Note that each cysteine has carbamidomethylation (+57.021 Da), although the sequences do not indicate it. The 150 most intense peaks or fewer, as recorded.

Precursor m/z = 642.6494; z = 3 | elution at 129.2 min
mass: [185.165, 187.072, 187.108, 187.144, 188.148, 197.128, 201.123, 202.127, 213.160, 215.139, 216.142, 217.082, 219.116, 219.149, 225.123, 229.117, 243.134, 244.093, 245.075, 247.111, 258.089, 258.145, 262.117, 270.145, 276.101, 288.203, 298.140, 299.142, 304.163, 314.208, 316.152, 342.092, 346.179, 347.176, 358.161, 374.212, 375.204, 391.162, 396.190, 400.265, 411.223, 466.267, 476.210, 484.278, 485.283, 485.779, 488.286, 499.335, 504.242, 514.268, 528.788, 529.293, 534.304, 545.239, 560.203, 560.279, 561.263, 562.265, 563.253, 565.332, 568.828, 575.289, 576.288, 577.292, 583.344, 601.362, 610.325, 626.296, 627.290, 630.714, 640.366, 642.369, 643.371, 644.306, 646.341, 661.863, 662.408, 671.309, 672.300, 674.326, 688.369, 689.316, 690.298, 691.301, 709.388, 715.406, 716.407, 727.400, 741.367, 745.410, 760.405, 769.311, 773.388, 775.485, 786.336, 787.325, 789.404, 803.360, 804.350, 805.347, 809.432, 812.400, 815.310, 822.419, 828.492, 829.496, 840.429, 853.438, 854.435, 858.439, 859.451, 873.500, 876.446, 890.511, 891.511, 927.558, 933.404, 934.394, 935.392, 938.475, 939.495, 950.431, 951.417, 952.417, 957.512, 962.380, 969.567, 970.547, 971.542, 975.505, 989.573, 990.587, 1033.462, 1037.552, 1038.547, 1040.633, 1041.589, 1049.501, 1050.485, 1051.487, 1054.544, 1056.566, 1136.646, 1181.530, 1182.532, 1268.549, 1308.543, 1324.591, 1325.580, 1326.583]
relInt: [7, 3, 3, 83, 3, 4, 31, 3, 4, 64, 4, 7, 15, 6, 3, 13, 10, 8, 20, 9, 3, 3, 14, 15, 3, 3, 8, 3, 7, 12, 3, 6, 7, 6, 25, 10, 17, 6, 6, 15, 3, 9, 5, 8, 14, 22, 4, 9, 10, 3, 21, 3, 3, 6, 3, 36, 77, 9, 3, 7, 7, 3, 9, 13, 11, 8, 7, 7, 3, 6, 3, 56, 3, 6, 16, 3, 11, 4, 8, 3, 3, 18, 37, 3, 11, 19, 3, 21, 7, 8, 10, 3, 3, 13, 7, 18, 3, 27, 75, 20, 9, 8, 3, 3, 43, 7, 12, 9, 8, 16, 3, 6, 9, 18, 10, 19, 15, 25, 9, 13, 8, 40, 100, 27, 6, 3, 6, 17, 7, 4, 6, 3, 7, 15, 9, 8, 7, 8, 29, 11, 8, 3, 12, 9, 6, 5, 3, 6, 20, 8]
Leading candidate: TLVSTVGSMVFNEGEAQ[Deamidated]R
P(correct): 99%
Chemical formula: C81H132N22O30S
Calculated mass: 1924.9200 Da
Bond coverage: 13 of 17
Order taken from the database: T1-L2, S4-V6, Q17-R18
Matched peaks: 304.163 y_2 +Q[Deamidated]R, 375.204 y_3 +A, 504.242 y_4 +E, 561.263 y_5 +G, 690.298 y_6 +E, 804.350 y_7 +N, 951.417 y_8 +F, 476.210 y_8^2, 1050.485 y_9 +V, 1181.530 y_10 +M, 1268.549 y_11 +S, 1325.580 y_12 +G, 215.139 b_2 +TL, 314.208 b_3 +V, 601.362 b_6 +STV, 745.410 b_8 +GS, 876.446 b_9 +M, 975.505 b_10 +V, 672.300 y_6-H2O, 786.336 y_7-H2O, 787.325 y_7-NH3, 933.404 y_8-H2O, 934.394 y_8-NH3, 1033.462 y_9-NH3, 1308.543 y_12-NH3, 197.128 b_2-H2O, 484.278 b_5-H2O, 583.344 b_6-H2O, 640.366 b_7-H2O, 727.400 b_8-H2O, 858.439 b_9-H2O, 957.512 b_10-H2O, 187.144 a_2, 185.165 int. LV-CO, 187.072 int. EG, 187.108 int. VS, 201.123 int. TV, 213.160 int. LV, 244.093 int. NE, 258.089 int. GSM-H2O, 258.145 int. TVG, 262.117 int. FN, 276.101 int. GSM, 391.162 int. FNE, 188.148 a_2 iso1, 202.127 int. TV iso1, 216.142 b_2 iso1, 562.265 y_5 iso1, 691.301 y_6 iso1, 805.347 y_7 iso1, 935.392 y_8-NH3 iso1, 952.417 y_8 iso1, 1051.487 y_9 iso1, 1182.532 y_10 iso1, 1326.583 y_12 iso1

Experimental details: The sample was prepared from Homo sapiens. The digestion used trypsin. The method of fragmentation was HCD.